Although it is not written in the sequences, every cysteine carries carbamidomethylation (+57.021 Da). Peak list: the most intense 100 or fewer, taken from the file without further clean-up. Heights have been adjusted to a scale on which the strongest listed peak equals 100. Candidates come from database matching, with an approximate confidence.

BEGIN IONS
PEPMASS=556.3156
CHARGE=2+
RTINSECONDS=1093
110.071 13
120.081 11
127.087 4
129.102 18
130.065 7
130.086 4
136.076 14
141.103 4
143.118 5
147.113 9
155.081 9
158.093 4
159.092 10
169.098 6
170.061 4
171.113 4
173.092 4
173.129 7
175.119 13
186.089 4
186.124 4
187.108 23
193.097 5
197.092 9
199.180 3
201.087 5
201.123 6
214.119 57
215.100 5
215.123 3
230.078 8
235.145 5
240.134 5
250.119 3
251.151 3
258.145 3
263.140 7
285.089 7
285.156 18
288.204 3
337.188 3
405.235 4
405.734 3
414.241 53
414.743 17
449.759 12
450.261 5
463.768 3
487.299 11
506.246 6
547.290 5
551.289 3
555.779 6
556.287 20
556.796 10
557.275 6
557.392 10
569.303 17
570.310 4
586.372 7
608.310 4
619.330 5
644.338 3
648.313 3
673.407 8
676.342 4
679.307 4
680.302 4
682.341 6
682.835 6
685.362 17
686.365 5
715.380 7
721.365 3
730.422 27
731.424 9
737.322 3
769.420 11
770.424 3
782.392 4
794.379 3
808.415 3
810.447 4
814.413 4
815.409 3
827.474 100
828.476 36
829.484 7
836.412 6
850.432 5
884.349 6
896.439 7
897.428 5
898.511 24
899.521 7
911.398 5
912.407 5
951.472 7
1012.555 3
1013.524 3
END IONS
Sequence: VNAPGSVAQLR 99%
Modified residues: none; Formula: C47H82N16O15; Explained intensity: 57%; Cleavages seen: 9 of 10; Neutral mass: 1110.617 Da
Annotated peaks: 175.119 y1 +R; 288.204 y2 +L; 487.299 y4 +AQ; 586.372 y5 +V; 673.407 y6 +S; 730.422 y7 +G; 827.474 y8 +P; 414.241 y8++; 898.511 y9 +A; 449.759 y9++; 1012.555 y10 +N; 214.119 b2 +VN; 285.156 b3 +A; 158.093 y1-NH3; 810.447 y8-NH3; 405.235 y8-H2O++; 197.092 b2-NH3; 608.310 b7-NH3; 186.124 a2; 127.087 PG-CO internal; 141.103 AP-CO internal; 143.118 VA-CO internal; 155.081 PG internal; 169.098 AP internal; 171.113 VA internal; 186.089 NA internal; 187.108 SV internal; 240.134 SVA-H2O internal; 258.145 SVA internal; 215.123 b2 M+1; 405.734 y8-H2O++ M+1; 414.743 y8++ M+1; 450.261 y9++ M+1; 731.424 y7 M+1; 828.476 y8 M+1; 829.484 y8 M+2; 899.521 y9 M+1

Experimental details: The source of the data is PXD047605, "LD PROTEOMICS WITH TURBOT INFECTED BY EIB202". The sample originates from Scophthalmus maximus. Sample details: material: liver lipid droplets; time: 48 hours post-injection; treatment: PBS injection (control). The digestion used trypsin. Acquired on Q Exactive HF with HCD.